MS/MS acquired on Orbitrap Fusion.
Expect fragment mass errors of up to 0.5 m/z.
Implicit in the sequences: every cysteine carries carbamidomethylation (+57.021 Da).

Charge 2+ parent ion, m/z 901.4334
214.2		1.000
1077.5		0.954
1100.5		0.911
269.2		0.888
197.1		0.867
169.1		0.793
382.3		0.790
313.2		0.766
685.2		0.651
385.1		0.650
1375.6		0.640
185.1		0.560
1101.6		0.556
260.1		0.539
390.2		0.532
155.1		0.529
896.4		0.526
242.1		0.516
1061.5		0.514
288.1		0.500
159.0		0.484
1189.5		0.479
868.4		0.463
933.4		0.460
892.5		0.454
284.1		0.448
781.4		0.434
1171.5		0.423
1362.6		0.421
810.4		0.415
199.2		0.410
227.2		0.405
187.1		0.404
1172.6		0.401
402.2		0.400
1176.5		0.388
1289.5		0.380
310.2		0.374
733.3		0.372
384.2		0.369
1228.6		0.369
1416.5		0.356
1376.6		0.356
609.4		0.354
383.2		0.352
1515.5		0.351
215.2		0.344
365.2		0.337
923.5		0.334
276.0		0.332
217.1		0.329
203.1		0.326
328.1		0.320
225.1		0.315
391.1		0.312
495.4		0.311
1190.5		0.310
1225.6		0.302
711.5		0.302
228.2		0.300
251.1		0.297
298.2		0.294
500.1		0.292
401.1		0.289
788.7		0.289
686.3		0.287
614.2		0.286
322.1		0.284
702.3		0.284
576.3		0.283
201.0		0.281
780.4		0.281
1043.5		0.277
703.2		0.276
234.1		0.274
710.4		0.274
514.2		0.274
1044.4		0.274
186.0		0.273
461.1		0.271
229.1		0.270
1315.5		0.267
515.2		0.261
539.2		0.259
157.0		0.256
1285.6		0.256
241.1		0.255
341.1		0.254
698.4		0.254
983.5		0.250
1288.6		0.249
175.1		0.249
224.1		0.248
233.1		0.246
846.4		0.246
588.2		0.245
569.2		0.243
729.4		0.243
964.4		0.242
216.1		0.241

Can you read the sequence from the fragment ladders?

The precursor, m/z 901.4334 with charge state 2+, has neutral mass 1800.852 Da.

The y series goes from the C-terminus, and its starting value is water plus a proton (19.018):
y? 155.1: +136.1 = a gap, left open
y? 269.2: +114.1 = N
y? 382.3: +113.1 = L/I
y? 495.4: +113.1 = L/I
y? 609.4: +114.0 = N
y? 710.4: +101.0 = T
y? 781.4: +71.0 = A
y? 896.4: +115.0 = D
y? 1043.5: +147.1 = F
y? 1100.5: +57.0 = G
y? 1171.5: +71.0 = A
y? 1285.6: +114.1 = N
MH+ minus the last y ion: 516.3 = a gap, left open

b ladder as read from the N-terminus, with a proton (1.007) as the base:
b2 242.1: +241.1 = a gap (could be K/Q + L/I, in either order)
b3 402.2: +160.1 = C(+57.02)
b? 702.3: +300.1 = a gap (could be H + Y, or N + W, in either order)

Given the precursor mass, the b ion at 402.2 and the y ion at 1285.6 break bonds that are 115.1 apart: D

Combined: (241.1 Da)CDNAGFDATNLLN(136.1 Da). These steps give only the mass of each gap. I and L are not distinguished.

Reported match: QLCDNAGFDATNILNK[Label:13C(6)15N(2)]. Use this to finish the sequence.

The gap of 241.1 is QL, calculated 241.143.
The gap of 136.1 is K[Label:13C(6)15N(2)], calculated 136.109.
Total: 1800.856 Da calculated, 1800.852 Da from the precursor.

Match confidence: firm
Fragment assignments: y1 = 155.1, a2 = 214.2, b2-H2O = 224.1, b2-NH3 = 225.1, b2 = 242.1, y2-H2O = 251.1, y2 = 269.2, y3 = 382.3, b3-NH3 = 385.1, b3 = 402.2, y4 = 495.4, b4-NH3 = 500.1, y5 = 609.4, b5-NH3 = 614.2, b6-NH3 = 685.2, b6-NH3 13C = 686.3, b6 = 702.3, y6 = 710.4, y7 = 781.4, p-H2O++ = 892.5, y8 = 896.4, y9 = 1043.5, y10 = 1100.5, y10 13C = 1101.6, y11 = 1171.5, y12 = 1285.6, b12-H2O = 1289.5